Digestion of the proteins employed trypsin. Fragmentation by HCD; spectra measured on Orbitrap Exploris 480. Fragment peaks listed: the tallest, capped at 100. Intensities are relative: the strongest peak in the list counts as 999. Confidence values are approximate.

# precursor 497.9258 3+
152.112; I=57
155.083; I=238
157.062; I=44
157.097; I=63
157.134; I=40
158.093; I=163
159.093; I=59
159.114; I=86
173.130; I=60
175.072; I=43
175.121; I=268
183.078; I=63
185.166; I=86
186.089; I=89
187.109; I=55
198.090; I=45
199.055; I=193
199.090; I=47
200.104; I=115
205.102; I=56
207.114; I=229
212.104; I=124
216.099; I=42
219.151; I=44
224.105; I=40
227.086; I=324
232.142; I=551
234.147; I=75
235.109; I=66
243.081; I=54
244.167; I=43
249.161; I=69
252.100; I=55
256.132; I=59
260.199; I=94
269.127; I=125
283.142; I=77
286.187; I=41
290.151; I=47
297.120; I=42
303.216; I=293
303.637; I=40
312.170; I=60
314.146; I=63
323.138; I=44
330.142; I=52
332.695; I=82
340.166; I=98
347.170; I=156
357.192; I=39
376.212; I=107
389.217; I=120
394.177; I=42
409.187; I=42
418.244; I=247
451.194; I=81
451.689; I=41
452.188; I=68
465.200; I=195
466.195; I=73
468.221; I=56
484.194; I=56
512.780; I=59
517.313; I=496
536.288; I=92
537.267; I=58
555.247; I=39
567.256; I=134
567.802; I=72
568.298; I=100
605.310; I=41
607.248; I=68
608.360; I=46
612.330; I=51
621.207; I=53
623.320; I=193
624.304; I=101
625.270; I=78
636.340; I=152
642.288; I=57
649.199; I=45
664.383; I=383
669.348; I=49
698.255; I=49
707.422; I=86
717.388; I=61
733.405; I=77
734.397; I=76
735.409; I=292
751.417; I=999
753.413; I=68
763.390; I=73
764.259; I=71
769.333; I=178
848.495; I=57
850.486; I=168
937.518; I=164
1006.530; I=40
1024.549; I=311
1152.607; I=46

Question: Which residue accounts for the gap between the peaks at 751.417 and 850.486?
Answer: The gap comes to 99.069. The residue that fits is valine (V), residue mass 99.068.

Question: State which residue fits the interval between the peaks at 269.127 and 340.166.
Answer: The difference is 71.039, which corresponds to alanine (A), residue mass 71.037.

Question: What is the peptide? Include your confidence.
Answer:
- GPNAQSSVSFVDRK (99%)

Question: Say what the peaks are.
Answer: 152.112 y2++, 155.083 b2, 157.062 internal-SS-H2O, 158.093 internal-NA-CO, 159.114 internal-SV-CO, 175.072 internal-SS, 186.089 internal-NA, 187.109 internal-SV, 198.090 internal-QS-H2O, 200.104 internal-AQ, 207.114 internal-SF-CO, 212.104 internal-PN, 216.099 internal-QS, 235.109 internal-SF, 252.100 b3-NH3, 269.127 b3, 283.142 internal-PNA, 286.187 y2-NH3, 303.216 y2, 312.170 a4, 314.146 internal-NAQ, 323.138 b4-NH3, 332.695 y5++, 340.166 b4, 376.212 y6++, 418.244 y3, 451.194 b5-NH3, 468.221 b5, 512.780 y9++, 517.313 y4, 567.802 y10-H2O++, 568.298 y10-NH3++, 612.330 y11++, 642.288 b7, 664.383 y5, 669.348 y12++, 733.405 y6-H2O, 751.417 y6, 850.486 y7, 937.518 y8, 1006.530 y9-H2O, 1024.549 y9, 1152.607 y10

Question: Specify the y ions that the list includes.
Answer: y2, y3, y4, y5, y6, y7, y8, y9, y10, y11 and y12.

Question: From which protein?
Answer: Yellow-b (A0A8R2LWH9), residues 299 to 312; the same sequence is also encoded elsewhere (other genes: 10).

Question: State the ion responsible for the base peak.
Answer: At m/z 751.417 the ion is y6, which denotes the last 6 residues (SFVDRK), charge 1+.